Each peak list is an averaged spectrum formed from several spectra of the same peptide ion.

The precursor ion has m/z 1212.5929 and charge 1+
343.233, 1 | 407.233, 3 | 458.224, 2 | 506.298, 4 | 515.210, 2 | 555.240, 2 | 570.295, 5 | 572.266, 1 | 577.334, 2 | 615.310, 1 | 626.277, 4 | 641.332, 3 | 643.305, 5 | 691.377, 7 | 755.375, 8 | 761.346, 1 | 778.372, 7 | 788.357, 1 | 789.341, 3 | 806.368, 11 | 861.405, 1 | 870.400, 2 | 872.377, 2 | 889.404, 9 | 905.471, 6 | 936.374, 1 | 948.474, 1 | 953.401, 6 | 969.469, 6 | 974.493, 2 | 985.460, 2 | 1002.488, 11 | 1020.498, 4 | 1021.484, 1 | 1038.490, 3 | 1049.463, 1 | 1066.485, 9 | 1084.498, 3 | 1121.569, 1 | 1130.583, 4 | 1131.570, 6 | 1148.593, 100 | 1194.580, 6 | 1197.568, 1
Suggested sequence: KDVDNAYM(+15.99)IK (near certain, 99%)
Modifications: oxidation on M8
Molecular formula: C52H85N13O18S
Calculated monoisotopic mass: 1211.5856 Da
Explained intensity: 91%
Backbone bonds with an ion: 9 of 9
Source protein: Keratin, type II cytoskeletal 2 epidermal (KRT2, P35908)
Interpreted peaks: y(3)-CH4SO = 343.233, y(3) = 407.233, b(4) = 458.224, y(4)-CH4SO = 506.298, b(5)-NH3 = 555.240, y(4) = 570.295, b(5) = 572.266, y(5)-CH4SO = 577.334, a(6) = 615.310, b(6)-NH3 = 626.277, y(5) = 641.332, b(6) = 643.305, y(6)-CH4SO = 691.377, y(6) = 755.375, a(7) = 778.372, b(7)-H2O = 788.357, b(7)-NH3 = 789.341, b(7) = 806.368, y(7) = 870.400, b(8)-CH4SO = 889.404, y(8)-CH4SO = 905.471, b(8)-NH3 = 936.374, b(8) = 953.401, y(8) = 969.469, b(9)-CH4SO = 1002.488, y(9)-CH4SO = 1020.498, y(9)-CH4SO iso1 = 1021.484, a(9) = 1038.490, b(9)-NH3 = 1049.463, b(9) = 1066.485, y(9) = 1084.498, p-CH4SO = 1148.593, p-H2O = 1194.580

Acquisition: Material from Homo sapiens was analysed. Fragmentation = HCD.